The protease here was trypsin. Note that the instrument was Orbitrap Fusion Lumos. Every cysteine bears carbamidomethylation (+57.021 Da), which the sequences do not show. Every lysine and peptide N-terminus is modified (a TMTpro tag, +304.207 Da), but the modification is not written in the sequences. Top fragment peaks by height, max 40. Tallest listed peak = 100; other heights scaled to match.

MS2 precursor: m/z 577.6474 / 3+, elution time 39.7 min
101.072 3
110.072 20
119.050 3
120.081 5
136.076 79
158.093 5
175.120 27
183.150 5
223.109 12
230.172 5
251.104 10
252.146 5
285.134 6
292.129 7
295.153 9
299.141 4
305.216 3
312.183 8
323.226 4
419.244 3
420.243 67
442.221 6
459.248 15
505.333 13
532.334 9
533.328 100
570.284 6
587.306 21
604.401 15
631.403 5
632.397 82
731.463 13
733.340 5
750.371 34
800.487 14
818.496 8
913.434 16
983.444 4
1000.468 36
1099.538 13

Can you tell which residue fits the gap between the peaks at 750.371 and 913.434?
gap=163.063; residue=tyrosine (Y); residue mass=163.063

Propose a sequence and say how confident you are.
DLVVSYYQFHR
Probability correct: 99%

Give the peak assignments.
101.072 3 Q immonium
110.072 20 H immonium
119.050 3 ?
120.081 5 F immonium
136.076 79 Y immonium
158.093 5 y1-NH3
175.120 27 y1
183.150 5 ?
223.109 12 internal SY-CO
230.172 5 ?
251.104 10 internal SY
252.146 5 ?
285.134 6 internal FH
292.129 7 internal YQ
295.153 9 y2-NH3
299.141 4 ?
305.216 3 intact tag
312.183 8 y2
323.226 4 ?
419.244 3 ?
420.243 67 b1
442.221 6 y3-NH3
459.248 15 y3
505.333 13 a2
532.334 9 ?
533.328 100 b2
570.284 6 y4-NH3
587.306 21 y4
604.401 15 a3
631.403 5 ?
632.397 82 b3
731.463 13 b4
733.340 5 y5-NH3
750.371 34 y5
800.487 14 b5-H2O
818.496 8 b5
913.434 16 y6
983.444 4 y7-NH3
1000.468 36 y7
1099.538 13 y8

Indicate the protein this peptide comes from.
Sulfotransferase 4A1 (Sult4a1, P63046), residues 137 to 147.

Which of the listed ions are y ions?
y1, y2, y3, y4, y5, y6, y7 and y8.

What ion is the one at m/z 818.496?
The peak at m/z 818.496 belongs to b5, i.e. the first 5 residues (DLVVS), charge 1+.